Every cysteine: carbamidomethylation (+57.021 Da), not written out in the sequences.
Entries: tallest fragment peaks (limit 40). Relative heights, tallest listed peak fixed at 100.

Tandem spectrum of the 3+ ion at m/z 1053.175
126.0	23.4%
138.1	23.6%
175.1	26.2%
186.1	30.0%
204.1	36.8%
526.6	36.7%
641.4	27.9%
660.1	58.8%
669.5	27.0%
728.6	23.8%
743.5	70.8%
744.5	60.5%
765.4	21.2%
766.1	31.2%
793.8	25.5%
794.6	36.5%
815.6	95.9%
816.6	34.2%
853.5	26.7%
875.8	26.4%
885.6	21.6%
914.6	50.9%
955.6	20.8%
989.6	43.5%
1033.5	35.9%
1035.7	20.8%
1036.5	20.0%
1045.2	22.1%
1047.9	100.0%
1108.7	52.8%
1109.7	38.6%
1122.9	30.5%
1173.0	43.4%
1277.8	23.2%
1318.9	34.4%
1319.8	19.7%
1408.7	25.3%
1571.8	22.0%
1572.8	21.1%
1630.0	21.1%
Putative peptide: RPYQYENEQEAYGPNPLGHVSSPQQIR
Certainty: probable
PTMs: none | Chemical formula: C138H205N41O45 | Calculated monoisotopic mass: 3156.5013 Da | Bonds covered: 11 of 26 | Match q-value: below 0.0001 | Taxon: Toxoplasma gondii
Marked peaks:
815.6: y7
660.1: y12(2+)
1108.7: y10
914.6: y8
1109.7: y10 M+1
526.6: y9(2+) or y4-H2O
1318.9: y12
816.6: y7 M+1
1122.9: b19(2+)
641.4: y5
669.5: b10(2+)
875.8: y16(2+)
175.1: y1
793.8: y15(2+)
1408.7: b11
728.6: y6
1045.2: b18-H2O(2+)
1571.8: b12
765.4: y14(2+)
1572.8: b12 M+1
1319.8: y12 M+1

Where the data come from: The biological source of the sample is Toxoplasma gondii. Digested with trypsin. Instrument = Orbitrap Eclipse. Fragment tolerance: 0.5 m/z.